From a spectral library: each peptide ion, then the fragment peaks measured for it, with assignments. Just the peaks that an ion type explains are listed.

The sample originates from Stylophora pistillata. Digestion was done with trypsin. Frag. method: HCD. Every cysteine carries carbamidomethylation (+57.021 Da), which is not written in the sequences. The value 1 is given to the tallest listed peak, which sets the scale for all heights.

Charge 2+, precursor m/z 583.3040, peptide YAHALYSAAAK
129.102,0.39 "y1-H2O"
130.086,0.14 "y1-NH3"
136.076,0.16 "immonium Y"
147.113,0.26 "y1"
181.108,0.04 "int AH-CO"
200.138,0.04 "y2-H2O"
207.112,0.13 "a2"
209.104,0.20 "int AH"
218.149,0.15 "y2"
235.108,0.03 "b2"
289.185,0.05 "y3"
322.185,0.03 "int HAL"
354.157,0.05 "b3-H2O"
372.166,0.30 "b3"
443.200,0.11 "b4"
447.256,0.11 "y5"
457.247,0.05 "y9-H2O 2+"
466.253,1.00 "y9 2+"
501.772,0.18 "y10 2+"
556.289,0.11 "b5"
610.319,0.14 "y6"
723.400,0.36 "y7"
794.438,0.64 "y8"
859.406,0.04 "b8-H2O"
877.411,0.05 "b8"
931.492,0.06 "y9"
948.460,0.06 "b9"
Match confidence: firm

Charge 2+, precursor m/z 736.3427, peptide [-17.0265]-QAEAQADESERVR
155.080,0.05 "a2"
175.119,0.45 "y1"
183.075,0.08 "b2"
187.070,0.05 "int AD"
200.102,0.07 "int AQ"
201.085,0.08 "int AE"
245.076,0.05 "int DE"
312.116,0.22 "b3"
315.126,0.05 "int QAD"
383.152,0.24 "b4"
388.208,1.00 "y6 2+"
430.282,0.18 "y3"
511.206,0.17 "b5"
545.264,0.05 "y9 2+"
580.784,0.38 "y10 2+"
582.246,0.08 "b6"
629.324,0.08 "y5-NH3"
646.357,0.07 "y5"
727.328,0.09 "prec-H2O 2+"
775.397,0.07 "y6"
873.390,0.09 "y7-NH3"
944.418,0.17 "y8-NH3"
1297.550,0.06 "b12"
Match confidence: firm

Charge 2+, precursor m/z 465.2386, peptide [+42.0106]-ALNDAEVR
175.119,0.25 "y1"
200.139,0.09 "int LN-CO"
227.138,0.11 "b2"
228.134,0.23 "int LN"
230.076,0.04 "int ND"
257.161,0.03 "y2-NH3"
274.187,0.39 "y2"
301.113,0.02 "int NDA"
343.161,0.10 "int LND"
403.231,0.18 "y3"
474.267,0.46 "y4"
589.293,0.63 "y5"
685.327,0.03 "y6-H2O"
686.311,0.37 "y6-NH3"
703.337,1.00 "y6"
799.393,0.13 "y7-NH3"
Match confidence: firm

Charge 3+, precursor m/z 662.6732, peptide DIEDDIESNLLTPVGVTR
169.133,0.10 "int PV-CO"
175.120,0.09 "y1"
187.145,0.05 "int LT-CO"
197.128,0.08 "int PV"
199.181,0.03 "int LL-CO"
201.123,0.87 "a2"
202.083,0.06 "int SN"
215.139,0.05 "int LT"
227.175,0.02 "int LL"
229.118,0.28 "b2"
243.135,0.03 "int IE"
276.166,0.05 "y2"
314.692,0.26 "y6 2+"
342.092,0.06 "int EDD-H2O"
358.161,0.09 "b3"
360.105,0.08 "int EDD"
365.218,0.11 "y7 2+"
432.258,0.18 "y4"
445.197,0.03 "a4"
455.177,0.03 "b4-H2O"
473.188,0.09 "b4"
531.327,0.10 "y5"
588.213,0.09 "b5"
628.378,1.00 "y6"
701.299,0.08 "b6"
729.425,0.67 "y7"
824.499,0.09 "y8-H2O"
842.508,0.40 "y8"
955.593,0.08 "y9"
1013.403,0.05 "b9-H2O"
1031.409,0.06 "b9"
1144.501,0.14 "b10"
1156.673,0.04 "y11"
Match confidence: firm